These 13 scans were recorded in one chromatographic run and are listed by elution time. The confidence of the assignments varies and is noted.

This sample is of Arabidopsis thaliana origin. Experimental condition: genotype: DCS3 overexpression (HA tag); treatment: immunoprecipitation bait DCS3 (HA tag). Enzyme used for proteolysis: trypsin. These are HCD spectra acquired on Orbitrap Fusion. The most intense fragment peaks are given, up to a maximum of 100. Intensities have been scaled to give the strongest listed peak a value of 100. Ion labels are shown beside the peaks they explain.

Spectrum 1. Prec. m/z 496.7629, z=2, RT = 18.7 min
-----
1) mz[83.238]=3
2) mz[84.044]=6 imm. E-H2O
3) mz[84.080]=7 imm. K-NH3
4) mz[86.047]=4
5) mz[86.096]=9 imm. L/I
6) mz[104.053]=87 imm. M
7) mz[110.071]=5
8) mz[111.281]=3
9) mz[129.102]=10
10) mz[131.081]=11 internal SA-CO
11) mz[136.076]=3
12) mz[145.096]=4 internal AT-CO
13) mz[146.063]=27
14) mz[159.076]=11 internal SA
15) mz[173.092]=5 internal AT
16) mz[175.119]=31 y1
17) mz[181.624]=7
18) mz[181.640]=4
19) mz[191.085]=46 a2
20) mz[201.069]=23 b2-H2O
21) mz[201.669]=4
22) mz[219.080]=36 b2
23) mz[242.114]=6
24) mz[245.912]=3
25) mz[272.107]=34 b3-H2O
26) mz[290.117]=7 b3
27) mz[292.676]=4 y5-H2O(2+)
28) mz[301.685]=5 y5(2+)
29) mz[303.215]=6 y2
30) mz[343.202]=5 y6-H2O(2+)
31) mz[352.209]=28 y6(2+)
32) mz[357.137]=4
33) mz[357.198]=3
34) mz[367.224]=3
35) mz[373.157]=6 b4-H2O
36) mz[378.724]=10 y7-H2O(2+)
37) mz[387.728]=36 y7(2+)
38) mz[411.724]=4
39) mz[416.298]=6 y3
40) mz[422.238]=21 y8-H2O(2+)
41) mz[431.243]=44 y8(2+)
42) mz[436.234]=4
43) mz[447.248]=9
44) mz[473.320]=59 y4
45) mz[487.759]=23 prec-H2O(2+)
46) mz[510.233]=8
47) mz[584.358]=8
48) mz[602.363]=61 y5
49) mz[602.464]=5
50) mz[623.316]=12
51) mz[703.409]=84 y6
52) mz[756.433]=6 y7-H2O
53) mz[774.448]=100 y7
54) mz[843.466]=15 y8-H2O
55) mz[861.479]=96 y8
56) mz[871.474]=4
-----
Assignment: MSATEGLKR
Probability correct: 0.99

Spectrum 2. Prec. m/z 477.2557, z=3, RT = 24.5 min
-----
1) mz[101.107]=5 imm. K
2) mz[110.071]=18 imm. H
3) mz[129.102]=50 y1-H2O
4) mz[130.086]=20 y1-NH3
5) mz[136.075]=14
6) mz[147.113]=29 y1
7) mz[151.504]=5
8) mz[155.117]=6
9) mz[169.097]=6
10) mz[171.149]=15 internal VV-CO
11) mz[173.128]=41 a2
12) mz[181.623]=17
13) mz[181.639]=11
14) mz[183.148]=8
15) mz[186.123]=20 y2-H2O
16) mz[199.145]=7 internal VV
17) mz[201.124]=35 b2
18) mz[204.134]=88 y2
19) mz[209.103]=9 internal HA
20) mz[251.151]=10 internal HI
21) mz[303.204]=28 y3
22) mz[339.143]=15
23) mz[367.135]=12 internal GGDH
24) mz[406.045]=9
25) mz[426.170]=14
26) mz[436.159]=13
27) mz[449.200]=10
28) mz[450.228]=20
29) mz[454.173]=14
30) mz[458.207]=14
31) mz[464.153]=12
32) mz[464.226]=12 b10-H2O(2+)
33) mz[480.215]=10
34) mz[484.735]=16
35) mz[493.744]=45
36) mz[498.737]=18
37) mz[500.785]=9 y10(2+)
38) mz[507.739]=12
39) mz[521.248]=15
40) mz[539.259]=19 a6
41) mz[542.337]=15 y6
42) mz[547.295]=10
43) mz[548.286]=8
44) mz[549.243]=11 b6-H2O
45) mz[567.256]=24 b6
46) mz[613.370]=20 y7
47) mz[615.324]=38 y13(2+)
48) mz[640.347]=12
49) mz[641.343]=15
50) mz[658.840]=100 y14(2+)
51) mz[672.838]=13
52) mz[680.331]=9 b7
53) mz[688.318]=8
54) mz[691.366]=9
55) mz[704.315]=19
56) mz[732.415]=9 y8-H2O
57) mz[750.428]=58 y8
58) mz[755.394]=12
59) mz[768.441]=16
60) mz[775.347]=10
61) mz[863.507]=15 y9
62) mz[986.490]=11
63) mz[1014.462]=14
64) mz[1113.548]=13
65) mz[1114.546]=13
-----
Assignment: LSGGDHIHAGT(-h2o)VVGK
Probability correct: 0.80

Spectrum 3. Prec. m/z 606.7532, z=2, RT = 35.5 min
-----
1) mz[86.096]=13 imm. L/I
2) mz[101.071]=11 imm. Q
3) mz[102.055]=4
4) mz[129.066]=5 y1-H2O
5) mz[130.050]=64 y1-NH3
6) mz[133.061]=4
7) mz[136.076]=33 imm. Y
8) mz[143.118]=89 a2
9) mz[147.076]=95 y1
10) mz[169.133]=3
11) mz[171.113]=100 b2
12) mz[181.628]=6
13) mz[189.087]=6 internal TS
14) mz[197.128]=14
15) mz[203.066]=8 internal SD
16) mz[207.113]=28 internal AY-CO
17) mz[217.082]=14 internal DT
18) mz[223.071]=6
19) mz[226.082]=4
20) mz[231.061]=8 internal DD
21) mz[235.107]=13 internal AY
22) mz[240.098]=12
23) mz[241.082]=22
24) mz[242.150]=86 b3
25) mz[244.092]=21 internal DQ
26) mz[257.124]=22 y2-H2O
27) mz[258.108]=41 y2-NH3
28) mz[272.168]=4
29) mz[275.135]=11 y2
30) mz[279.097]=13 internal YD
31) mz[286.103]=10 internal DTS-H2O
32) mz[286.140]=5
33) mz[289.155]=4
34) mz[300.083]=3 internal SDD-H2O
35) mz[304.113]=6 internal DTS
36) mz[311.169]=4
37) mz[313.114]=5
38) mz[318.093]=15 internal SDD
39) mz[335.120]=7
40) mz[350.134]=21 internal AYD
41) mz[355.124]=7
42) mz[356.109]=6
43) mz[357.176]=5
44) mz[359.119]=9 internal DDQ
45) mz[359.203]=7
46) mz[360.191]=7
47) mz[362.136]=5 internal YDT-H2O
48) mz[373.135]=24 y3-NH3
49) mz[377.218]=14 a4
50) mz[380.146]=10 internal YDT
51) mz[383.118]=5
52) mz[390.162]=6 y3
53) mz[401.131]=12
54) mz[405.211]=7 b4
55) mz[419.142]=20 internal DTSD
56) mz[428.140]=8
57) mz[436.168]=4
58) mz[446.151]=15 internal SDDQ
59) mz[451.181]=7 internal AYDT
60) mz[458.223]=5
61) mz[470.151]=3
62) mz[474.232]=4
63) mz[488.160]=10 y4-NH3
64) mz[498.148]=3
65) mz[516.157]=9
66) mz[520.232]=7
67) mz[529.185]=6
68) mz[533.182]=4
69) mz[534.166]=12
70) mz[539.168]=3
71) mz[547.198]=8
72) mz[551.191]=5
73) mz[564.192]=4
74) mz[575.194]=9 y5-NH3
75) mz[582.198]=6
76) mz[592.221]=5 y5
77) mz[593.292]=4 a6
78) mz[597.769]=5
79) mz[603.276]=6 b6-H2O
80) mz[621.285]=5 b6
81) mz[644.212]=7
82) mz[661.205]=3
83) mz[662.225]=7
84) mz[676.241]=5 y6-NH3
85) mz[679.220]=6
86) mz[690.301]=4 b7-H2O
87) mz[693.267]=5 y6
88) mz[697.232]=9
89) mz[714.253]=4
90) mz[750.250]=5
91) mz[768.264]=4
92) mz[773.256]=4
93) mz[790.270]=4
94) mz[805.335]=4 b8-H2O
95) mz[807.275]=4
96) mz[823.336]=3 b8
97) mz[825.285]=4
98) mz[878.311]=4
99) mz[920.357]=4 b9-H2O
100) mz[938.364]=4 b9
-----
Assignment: GLAYDTSDDQQ
Probability correct: 0.99

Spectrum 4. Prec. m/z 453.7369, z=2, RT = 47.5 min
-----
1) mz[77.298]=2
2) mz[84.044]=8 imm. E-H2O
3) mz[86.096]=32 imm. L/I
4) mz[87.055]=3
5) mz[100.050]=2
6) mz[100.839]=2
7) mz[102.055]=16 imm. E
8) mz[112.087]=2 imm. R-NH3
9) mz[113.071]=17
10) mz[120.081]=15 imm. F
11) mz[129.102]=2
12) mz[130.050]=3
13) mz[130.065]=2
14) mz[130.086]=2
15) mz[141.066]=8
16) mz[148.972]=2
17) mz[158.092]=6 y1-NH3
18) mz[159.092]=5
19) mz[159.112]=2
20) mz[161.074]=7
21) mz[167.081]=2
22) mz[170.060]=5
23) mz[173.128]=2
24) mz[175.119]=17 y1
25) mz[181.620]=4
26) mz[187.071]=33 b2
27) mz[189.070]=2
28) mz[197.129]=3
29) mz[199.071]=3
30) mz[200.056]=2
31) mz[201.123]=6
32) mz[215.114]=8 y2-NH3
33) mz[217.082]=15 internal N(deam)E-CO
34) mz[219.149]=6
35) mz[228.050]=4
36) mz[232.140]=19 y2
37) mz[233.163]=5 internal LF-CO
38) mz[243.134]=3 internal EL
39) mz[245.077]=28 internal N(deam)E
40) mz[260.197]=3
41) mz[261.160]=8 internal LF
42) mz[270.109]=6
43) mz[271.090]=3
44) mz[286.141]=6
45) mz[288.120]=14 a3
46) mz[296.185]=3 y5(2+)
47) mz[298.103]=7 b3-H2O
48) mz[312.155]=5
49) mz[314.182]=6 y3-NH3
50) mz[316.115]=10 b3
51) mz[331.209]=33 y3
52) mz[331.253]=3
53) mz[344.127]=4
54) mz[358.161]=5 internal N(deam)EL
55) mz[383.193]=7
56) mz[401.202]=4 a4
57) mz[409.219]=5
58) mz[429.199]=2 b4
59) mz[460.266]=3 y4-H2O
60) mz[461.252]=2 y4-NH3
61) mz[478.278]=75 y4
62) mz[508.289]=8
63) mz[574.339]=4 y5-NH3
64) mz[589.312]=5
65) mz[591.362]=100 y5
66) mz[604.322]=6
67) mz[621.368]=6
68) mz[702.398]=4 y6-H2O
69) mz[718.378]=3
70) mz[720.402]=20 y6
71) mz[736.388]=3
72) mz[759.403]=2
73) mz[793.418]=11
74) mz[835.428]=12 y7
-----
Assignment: AN(deam)ELFVGR
Probability correct: 0.99

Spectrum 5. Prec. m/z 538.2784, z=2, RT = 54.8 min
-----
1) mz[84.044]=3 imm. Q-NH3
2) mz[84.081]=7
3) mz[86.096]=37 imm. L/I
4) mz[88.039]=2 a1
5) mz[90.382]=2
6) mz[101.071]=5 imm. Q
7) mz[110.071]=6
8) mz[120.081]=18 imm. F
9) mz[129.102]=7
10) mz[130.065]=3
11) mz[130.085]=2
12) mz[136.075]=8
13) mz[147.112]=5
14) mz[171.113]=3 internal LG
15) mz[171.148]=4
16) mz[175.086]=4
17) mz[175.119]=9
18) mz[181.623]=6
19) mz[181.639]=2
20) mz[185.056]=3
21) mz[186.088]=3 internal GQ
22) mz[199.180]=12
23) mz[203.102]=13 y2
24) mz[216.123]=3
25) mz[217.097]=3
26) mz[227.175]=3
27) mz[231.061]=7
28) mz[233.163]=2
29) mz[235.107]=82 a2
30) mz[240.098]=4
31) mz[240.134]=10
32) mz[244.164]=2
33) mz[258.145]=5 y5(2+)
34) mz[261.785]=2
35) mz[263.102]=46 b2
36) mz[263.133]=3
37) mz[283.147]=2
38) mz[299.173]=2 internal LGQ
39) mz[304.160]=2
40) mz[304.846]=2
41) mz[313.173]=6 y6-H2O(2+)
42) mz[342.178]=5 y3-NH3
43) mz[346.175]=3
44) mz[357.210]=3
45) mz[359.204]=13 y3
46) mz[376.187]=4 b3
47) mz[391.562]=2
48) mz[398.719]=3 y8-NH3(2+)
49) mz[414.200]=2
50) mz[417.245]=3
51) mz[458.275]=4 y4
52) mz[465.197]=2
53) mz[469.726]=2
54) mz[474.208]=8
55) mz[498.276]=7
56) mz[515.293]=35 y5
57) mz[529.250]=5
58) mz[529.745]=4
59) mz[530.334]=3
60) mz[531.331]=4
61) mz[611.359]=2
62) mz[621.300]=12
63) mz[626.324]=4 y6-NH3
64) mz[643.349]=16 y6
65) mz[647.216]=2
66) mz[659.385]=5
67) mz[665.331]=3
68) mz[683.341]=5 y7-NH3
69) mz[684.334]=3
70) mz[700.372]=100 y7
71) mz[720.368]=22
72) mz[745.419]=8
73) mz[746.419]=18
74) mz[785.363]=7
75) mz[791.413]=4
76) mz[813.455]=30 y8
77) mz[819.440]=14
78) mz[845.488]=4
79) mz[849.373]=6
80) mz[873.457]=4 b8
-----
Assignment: DFLGQGVRPS
Probability correct: 0.99

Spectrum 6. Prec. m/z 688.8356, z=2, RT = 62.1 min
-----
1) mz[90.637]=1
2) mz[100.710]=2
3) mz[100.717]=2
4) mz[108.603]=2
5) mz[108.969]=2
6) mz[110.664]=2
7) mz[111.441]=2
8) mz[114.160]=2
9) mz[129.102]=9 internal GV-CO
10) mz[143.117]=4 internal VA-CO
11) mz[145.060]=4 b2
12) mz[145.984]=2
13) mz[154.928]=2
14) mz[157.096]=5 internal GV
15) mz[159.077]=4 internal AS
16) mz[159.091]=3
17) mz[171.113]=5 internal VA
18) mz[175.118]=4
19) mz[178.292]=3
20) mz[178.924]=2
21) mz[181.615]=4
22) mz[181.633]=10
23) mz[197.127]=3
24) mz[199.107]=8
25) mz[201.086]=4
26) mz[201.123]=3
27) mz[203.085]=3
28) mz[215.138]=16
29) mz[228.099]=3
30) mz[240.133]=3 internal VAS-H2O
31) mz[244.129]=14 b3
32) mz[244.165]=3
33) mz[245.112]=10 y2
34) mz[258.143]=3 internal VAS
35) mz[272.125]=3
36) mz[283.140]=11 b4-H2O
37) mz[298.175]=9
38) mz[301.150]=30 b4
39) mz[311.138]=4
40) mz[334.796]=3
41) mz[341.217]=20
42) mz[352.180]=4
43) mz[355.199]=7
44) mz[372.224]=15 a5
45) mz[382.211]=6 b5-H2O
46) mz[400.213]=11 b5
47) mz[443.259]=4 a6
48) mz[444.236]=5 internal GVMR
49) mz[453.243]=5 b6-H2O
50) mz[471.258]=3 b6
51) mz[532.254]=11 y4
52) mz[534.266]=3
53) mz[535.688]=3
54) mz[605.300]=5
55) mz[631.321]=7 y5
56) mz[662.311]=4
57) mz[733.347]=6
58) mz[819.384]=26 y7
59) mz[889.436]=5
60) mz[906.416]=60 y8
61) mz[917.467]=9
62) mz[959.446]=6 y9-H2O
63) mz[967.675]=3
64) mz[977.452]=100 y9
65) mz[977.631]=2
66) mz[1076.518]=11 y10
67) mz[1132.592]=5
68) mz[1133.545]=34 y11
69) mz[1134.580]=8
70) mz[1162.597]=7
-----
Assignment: SGVGVASMGVMRPE
Probability correct: 0.99

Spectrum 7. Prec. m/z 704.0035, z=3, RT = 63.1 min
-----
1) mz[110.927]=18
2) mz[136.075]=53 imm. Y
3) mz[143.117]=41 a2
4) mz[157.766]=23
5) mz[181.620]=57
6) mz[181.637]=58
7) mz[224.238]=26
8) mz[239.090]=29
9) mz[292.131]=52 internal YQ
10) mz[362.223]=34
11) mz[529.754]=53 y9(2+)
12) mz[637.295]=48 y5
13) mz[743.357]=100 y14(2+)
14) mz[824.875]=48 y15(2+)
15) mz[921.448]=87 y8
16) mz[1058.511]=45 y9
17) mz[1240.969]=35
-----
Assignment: AVYQYGGVDVHGQVPSYDR
Probability correct: 0.90

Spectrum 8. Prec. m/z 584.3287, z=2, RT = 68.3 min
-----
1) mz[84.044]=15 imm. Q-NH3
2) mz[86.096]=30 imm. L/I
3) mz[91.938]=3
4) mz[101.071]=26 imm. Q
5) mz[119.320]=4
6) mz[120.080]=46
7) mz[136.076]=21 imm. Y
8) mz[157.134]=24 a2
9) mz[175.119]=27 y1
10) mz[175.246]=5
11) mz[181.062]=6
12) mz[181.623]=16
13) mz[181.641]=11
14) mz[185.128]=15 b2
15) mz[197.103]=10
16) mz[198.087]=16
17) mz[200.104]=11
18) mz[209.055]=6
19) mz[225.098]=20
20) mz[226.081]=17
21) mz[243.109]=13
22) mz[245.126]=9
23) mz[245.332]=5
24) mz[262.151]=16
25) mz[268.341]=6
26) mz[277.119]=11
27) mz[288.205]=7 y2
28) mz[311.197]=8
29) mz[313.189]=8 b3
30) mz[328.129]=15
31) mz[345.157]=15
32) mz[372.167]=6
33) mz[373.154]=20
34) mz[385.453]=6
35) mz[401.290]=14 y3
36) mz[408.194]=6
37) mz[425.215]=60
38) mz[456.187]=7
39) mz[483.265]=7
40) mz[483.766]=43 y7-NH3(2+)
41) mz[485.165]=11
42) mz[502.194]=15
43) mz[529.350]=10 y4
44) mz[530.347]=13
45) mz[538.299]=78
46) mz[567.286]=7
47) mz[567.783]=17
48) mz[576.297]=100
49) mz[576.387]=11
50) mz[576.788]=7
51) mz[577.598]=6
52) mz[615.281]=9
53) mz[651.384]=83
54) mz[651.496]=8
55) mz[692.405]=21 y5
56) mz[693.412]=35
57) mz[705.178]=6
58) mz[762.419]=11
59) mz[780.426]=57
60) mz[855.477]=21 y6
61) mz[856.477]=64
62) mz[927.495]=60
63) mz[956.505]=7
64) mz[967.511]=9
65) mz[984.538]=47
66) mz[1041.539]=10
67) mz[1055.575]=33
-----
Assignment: IAQYYQLIR
Probability correct: 0.90

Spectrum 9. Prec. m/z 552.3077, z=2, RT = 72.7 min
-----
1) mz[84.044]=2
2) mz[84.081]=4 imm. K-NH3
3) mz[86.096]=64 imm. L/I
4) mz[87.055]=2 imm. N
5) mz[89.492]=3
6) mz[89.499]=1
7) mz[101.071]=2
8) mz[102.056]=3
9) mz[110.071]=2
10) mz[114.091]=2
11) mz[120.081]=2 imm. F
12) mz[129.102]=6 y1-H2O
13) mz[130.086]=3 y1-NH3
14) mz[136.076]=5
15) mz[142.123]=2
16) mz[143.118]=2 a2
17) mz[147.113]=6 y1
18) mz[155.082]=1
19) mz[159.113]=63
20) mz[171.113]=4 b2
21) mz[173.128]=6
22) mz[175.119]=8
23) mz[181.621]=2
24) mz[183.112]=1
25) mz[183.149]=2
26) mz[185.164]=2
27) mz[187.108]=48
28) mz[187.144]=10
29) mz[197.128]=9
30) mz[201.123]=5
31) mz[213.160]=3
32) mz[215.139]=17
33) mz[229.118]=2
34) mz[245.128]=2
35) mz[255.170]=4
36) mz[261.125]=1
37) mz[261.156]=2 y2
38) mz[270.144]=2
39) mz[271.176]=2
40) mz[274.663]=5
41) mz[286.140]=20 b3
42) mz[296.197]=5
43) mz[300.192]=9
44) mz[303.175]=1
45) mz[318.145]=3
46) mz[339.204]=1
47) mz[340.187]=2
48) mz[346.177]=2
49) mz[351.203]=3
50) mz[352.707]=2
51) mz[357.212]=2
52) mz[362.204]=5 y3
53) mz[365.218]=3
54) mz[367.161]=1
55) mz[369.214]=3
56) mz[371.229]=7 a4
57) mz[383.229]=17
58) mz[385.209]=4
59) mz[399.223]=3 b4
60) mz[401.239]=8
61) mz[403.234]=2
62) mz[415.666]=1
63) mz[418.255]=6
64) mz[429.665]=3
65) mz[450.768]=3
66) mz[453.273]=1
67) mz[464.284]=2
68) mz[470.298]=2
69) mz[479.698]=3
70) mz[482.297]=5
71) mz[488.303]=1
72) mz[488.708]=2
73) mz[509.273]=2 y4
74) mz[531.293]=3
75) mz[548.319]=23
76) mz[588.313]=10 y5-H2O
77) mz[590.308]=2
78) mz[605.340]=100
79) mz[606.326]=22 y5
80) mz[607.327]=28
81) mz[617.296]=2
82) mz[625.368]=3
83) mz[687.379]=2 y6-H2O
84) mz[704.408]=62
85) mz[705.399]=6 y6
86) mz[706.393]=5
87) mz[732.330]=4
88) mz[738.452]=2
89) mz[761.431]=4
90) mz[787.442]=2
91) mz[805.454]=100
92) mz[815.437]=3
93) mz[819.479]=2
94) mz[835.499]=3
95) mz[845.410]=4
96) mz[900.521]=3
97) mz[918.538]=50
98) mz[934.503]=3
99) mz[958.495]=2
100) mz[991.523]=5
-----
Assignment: LGDLVPFTNK
Probability correct: 0.98

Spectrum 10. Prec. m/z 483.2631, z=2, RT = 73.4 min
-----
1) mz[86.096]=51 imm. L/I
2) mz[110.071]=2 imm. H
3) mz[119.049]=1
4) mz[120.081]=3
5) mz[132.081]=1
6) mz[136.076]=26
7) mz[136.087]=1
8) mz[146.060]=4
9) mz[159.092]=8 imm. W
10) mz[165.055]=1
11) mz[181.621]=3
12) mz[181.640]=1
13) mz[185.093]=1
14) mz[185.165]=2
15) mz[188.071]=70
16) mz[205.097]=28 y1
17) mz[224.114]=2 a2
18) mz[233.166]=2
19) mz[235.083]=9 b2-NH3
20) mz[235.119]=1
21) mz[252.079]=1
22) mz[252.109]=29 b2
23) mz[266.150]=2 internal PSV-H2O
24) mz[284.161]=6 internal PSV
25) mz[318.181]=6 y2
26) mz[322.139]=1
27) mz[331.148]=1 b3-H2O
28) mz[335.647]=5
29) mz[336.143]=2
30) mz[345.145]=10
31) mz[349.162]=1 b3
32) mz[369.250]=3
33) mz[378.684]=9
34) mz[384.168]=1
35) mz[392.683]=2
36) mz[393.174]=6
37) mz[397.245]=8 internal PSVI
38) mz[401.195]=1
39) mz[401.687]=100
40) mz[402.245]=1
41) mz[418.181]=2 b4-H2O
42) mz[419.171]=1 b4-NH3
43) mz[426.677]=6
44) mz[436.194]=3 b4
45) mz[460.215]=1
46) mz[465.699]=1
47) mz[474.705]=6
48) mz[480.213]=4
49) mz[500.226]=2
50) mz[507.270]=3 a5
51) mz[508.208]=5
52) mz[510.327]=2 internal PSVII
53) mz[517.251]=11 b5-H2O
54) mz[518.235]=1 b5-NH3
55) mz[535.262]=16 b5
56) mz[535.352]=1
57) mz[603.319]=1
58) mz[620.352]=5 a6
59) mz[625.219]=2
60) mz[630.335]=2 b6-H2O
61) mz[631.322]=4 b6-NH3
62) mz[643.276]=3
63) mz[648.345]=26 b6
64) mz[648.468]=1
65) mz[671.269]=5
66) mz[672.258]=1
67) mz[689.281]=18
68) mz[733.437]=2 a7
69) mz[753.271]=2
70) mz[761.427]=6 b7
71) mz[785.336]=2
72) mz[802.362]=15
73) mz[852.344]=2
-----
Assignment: NHPSVIIW
Probability correct: 0.99

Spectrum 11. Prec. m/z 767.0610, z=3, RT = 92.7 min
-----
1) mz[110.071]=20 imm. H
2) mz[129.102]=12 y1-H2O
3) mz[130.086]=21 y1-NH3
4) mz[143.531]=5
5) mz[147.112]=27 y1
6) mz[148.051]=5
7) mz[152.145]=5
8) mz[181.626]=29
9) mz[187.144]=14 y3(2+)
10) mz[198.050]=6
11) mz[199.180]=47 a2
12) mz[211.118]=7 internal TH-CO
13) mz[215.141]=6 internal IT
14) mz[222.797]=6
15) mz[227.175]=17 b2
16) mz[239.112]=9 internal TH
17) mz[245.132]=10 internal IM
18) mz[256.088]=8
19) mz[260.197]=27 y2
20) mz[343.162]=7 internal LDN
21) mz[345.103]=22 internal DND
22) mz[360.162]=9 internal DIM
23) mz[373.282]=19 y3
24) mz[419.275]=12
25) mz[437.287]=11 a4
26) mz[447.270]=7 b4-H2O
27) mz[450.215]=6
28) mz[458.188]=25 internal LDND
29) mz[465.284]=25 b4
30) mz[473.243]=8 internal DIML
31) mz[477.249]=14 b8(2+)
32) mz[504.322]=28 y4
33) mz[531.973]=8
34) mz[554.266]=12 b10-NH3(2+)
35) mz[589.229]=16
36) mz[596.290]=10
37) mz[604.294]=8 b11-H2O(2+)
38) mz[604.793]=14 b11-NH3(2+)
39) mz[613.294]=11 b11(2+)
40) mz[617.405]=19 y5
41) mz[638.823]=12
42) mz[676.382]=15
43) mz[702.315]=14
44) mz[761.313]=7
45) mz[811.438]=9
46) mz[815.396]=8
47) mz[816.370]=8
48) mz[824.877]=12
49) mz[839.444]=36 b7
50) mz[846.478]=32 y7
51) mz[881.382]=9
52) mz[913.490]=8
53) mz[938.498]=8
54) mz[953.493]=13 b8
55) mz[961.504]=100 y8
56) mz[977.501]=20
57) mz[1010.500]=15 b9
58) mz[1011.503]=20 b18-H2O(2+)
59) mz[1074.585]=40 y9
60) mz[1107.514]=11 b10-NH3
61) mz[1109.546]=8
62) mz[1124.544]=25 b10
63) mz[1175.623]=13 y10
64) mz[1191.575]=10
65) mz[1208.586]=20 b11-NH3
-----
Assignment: IITHP(ox)NFNGNTLDNDIMLIK
Probability correct: 0.60

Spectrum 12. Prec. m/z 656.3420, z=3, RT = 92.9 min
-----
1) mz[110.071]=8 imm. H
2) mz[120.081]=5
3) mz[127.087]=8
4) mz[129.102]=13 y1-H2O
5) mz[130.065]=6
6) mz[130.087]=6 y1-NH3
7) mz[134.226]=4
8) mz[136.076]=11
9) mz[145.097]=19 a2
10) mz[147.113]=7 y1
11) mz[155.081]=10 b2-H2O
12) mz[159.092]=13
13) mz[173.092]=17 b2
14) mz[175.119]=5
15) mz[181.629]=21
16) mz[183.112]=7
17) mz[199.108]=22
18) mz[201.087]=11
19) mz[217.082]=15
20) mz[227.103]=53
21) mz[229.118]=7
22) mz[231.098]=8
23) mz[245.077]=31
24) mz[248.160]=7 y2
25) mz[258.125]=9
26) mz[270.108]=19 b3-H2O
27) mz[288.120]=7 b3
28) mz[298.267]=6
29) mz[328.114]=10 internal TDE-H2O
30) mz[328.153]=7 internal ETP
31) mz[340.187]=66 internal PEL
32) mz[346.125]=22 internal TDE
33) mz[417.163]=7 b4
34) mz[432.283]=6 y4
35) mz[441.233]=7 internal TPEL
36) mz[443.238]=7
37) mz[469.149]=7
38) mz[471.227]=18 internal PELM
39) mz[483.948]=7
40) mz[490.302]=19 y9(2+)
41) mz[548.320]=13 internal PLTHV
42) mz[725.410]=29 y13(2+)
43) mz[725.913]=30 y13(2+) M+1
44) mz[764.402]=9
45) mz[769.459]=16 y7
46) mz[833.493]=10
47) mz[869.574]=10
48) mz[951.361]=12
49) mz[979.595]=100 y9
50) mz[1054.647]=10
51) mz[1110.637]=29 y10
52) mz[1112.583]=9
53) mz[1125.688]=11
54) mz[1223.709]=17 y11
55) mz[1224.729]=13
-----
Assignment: ATDETPELMPLTHVLATK
Probability correct: 0.99

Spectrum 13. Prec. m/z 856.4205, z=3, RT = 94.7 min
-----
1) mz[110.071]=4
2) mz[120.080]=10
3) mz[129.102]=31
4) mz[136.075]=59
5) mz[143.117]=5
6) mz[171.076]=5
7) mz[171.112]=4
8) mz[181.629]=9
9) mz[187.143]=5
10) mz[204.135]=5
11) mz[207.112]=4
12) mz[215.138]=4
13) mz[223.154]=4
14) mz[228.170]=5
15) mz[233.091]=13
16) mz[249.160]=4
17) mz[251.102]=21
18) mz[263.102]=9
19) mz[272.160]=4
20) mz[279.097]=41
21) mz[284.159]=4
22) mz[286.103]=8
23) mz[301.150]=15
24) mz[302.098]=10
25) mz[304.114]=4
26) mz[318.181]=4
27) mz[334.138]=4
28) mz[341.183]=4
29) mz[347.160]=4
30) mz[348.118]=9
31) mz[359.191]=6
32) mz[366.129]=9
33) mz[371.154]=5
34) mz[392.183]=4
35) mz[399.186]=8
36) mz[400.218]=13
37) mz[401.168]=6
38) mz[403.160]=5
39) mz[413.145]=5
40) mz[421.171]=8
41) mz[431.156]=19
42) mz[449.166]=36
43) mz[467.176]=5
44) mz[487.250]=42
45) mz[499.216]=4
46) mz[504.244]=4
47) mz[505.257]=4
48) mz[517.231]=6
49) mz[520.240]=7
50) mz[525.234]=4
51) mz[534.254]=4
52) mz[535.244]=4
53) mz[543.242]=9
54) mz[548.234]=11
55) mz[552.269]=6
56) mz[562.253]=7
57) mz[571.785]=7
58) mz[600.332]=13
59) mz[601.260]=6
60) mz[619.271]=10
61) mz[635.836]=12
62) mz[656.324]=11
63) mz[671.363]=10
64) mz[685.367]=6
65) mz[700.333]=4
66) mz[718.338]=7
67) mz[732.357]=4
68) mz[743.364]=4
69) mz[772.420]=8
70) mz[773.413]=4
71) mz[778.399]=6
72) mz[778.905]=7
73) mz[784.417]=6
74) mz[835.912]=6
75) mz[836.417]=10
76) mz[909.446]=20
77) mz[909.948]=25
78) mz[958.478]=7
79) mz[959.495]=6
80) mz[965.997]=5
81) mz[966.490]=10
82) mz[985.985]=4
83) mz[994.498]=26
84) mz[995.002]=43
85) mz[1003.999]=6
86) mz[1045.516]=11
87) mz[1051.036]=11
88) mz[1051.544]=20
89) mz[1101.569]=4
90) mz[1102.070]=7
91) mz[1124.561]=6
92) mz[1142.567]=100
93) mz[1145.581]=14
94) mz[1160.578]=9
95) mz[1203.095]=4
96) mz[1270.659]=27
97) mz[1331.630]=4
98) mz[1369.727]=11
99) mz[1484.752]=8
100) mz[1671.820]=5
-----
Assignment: not identified